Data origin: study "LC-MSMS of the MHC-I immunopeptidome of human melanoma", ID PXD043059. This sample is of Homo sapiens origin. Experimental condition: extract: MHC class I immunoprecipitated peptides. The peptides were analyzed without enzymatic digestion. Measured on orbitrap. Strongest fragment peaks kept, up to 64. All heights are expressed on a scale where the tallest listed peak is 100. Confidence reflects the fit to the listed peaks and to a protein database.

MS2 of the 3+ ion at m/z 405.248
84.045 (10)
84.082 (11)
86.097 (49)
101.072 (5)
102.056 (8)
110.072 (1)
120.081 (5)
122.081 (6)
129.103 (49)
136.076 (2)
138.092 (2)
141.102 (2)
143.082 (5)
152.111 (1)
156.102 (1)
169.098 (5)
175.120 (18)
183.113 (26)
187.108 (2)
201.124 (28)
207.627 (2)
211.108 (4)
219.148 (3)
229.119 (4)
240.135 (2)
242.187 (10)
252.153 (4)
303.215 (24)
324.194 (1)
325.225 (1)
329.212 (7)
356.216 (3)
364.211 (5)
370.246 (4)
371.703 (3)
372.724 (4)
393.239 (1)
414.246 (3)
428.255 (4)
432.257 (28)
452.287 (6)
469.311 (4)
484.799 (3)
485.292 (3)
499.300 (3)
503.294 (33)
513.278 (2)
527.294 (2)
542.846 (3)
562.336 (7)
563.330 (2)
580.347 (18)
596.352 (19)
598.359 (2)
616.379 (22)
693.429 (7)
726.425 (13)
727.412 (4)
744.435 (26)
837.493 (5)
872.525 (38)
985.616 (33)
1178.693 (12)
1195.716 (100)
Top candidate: EVLKQLAEKR
Estimated confidence: high
Mods: none
Theoretical neutral mass: 1212.7190 Da
Share of listed intensity explained: 62%
Bonds covered: 9 of 9
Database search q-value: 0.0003
Stretches of unproven order: none
Matched peaks:
84.045 (10) "E-H2O immonium"
84.082 (11) "K-NH3 immonium"
86.097 (49) "L/I immonium"
101.072 (5) "Q immonium"
102.056 (8) "a1"
110.072 (1) "unassigned"
120.081 (5) "unassigned"
122.081 (6) "unassigned"
129.103 (49) "unassigned"
136.076 (2) "unassigned"
138.092 (2) "unassigned"
141.102 (2) "unassigned"
143.082 (5) "unassigned"
152.111 (1) "y2^2+"
156.102 (1) "unassigned"
169.098 (5) "unassigned"
175.120 (18) "y1"
183.113 (26) "unassigned"
187.108 (2) "unassigned"
201.124 (28) "a2"
207.627 (2) "y3-H2O^2+"
211.108 (4) "b2-H2O"
219.148 (3) "unassigned"
229.119 (4) "b2"
240.135 (2) "unassigned"
242.187 (10) "int LK"
252.153 (4) "y4^2+"
303.215 (24) "y2"
324.194 (1) "b3-H2O"
325.225 (1) "unassigned"
329.212 (7) "y8^3+"
356.216 (3) "unassigned"
364.211 (5) "y6-NH3^2+"
370.246 (4) "int LKQ"
371.703 (3) "unassigned"
372.724 (4) "y6^2+"
393.239 (1) "unassigned"
414.246 (3) "y3-H2O"
428.255 (4) "y7-NH3^2+"
432.257 (28) "y3"
452.287 (6) "b4-H2O"
469.311 (4) "int VLKQ"
484.799 (3) "y8-NH3^2+"
485.292 (3) "unassigned"
499.300 (3) "unassigned"
503.294 (33) "y4"
513.278 (2) "unassigned"
527.294 (2) "unassigned"
542.846 (3) "y9^2+"
562.336 (7) "unassigned"
563.330 (2) "unassigned"
580.347 (18) "b5-H2O"
596.352 (19) "unassigned"
598.359 (2) "b5"
616.379 (22) "y5"
693.429 (7) "b6-H2O"
726.425 (13) "y6-H2O"
727.412 (4) "y6-NH3"
744.435 (26) "y6"
837.493 (5) "unassigned"
872.525 (38) "y7"
985.616 (33) "y8"
1178.693 (12) "unassigned"
1195.716 (100) "unassigned"